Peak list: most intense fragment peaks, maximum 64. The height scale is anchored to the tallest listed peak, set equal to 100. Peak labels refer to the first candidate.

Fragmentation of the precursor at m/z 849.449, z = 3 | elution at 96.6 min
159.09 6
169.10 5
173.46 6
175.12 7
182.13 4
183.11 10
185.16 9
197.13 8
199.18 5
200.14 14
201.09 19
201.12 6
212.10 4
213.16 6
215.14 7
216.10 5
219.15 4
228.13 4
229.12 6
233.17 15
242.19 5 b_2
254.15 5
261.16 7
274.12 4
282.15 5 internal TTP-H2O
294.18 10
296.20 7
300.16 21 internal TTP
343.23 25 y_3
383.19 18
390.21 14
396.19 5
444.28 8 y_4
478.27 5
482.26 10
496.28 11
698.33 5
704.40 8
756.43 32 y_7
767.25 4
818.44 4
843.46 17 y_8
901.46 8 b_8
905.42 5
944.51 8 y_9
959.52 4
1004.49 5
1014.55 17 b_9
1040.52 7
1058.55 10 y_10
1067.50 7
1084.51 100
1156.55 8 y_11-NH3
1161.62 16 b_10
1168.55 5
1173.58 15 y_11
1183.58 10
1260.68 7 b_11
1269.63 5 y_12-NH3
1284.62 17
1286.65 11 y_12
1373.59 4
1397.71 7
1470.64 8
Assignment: LKLDENSTLFVLDNTSPNTTPVK
Match probability: 99%
Other contenders: nothing close
Modifications: none | Chemical formula: C112H184N28O39 | Calculated monoisotopic mass: 2545.3275 Da | Cleavages seen: 12 of 22 | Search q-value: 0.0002 | Order taken from the database: L1-K2, L3-T8, P17-T19, P21-K23

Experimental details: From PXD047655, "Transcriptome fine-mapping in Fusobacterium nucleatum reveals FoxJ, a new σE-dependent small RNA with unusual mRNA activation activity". The biological source of the sample is Fusobacterium nucleatum subsp. nucleatum ATCC 23726. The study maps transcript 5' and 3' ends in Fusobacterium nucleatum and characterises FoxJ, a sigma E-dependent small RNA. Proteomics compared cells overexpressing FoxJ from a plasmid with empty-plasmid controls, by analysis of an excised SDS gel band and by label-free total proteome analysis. Conditions of this sample: strain: ATCC 23726; material: cells; genome: NZ_CP028109.1. Proteins were cut into peptides with trypsin. The fragmentation method was HCD, and the measurements were made on Orbitrap Fusion.